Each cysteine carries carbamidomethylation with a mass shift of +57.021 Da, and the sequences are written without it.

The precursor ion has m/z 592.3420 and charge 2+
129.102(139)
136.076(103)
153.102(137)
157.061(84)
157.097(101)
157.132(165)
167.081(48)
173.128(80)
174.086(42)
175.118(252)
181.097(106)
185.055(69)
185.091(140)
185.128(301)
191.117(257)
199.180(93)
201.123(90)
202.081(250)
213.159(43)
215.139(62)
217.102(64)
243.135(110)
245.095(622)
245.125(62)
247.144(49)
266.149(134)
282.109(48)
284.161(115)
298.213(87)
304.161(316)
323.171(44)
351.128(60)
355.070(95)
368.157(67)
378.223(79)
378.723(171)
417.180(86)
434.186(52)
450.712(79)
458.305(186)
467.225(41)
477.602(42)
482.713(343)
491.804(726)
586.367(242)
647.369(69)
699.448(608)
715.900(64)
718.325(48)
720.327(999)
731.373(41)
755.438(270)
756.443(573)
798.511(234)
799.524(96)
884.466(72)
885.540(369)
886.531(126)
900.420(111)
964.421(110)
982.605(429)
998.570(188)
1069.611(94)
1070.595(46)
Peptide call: SNPSVLQGLLR
How sure: 0.99
Other contenders: none
Modified residues: none
Calculated monoisotopic mass: 1182.6721 Da
Error: -2.2 ppm
Explained intensity: 35%
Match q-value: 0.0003
Peak annotations: 175.118 [y1]; 458.305 [y4]; 586.367 [y5]; 699.448 [y6]; 798.511 [y7]; 885.540 [y8]; 982.605 [y9]; 491.804 [y9²⁺]; 202.081 [b2]; 185.055 [b2-NH3]; 282.109 [b3-NH3]; 368.157 [b4-H2O]; 467.225 [b5-H2O]; 174.086 [a2]; 266.149 [internal-PSV-H2O]; 284.161 [internal-PSV]

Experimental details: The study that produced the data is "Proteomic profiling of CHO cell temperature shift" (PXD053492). The sample was obtained from Cricetulus griseus. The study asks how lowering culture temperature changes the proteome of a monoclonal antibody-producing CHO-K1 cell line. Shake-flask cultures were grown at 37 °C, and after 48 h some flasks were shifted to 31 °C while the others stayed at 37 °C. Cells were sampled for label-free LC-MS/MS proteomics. Protease used: trypsin. Spectra were recorded on Orbitrap Eclipse using HCD fragmentation.